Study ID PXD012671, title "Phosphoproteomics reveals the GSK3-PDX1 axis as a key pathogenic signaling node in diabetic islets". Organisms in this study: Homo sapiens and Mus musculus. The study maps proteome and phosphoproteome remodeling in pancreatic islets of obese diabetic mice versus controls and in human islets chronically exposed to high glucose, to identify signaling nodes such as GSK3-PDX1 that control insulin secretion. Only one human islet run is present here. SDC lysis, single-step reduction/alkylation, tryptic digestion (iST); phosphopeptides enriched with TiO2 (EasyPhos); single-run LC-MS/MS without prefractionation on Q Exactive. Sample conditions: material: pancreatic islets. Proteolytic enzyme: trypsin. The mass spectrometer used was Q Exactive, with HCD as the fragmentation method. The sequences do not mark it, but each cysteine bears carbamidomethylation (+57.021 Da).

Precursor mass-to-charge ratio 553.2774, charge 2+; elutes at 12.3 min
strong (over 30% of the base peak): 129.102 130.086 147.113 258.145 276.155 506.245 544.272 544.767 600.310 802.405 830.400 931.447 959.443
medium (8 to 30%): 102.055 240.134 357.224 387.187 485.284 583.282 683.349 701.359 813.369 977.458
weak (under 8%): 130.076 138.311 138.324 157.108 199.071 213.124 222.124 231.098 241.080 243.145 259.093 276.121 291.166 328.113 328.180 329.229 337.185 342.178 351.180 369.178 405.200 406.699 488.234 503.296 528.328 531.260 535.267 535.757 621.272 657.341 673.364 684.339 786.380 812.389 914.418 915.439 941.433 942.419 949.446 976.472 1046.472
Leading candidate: RSLQDTEEK
Probability: 0.99
Modifications: none | Formula: C44H76N14O19 | Monoisotopic mass: 1104.5411 Da | Bond coverage: 7 of 8 | Protein: Pro-glucagon (GCG, P01275) | Protein positions: 21-29 | Taxon: Homo sapiens | Measured neutral mass: 1104.540 Da | Peptide ends: one end was not made by the enzyme | Residues the ladder does not order: S2-L3
Annotated peaks:
immonium E: 102.055
y1-H2O: 129.102
y1-NH3: 130.086
y1: 147.113
TE internal: 231.098
EE-H2O internal: 241.080
b4++: 243.145
y2-H2O: 258.145
EE internal: 259.093
y2: 276.155
a3: 329.229
b6-H2O++: 342.178
b6++: 351.180
b3: 357.224
y3-H2O: 387.187
y3: 405.200
b7-H2O++: 406.699
b4: 485.284
y4-H2O: 488.234
y4: 506.245
p-H2O++: 544.272
p-NH3++: 544.767
b5-NH3: 583.282
b5: 600.310
y5: 621.272
a6: 673.364
b6-H2O: 683.349
b6: 701.359
a7: 802.405
b7-H2O: 812.389
b7-NH3: 813.369
b7: 830.400
a8: 931.447
b8-H2O: 941.433
b8-NH3: 942.419
y8: 949.446
b8: 959.443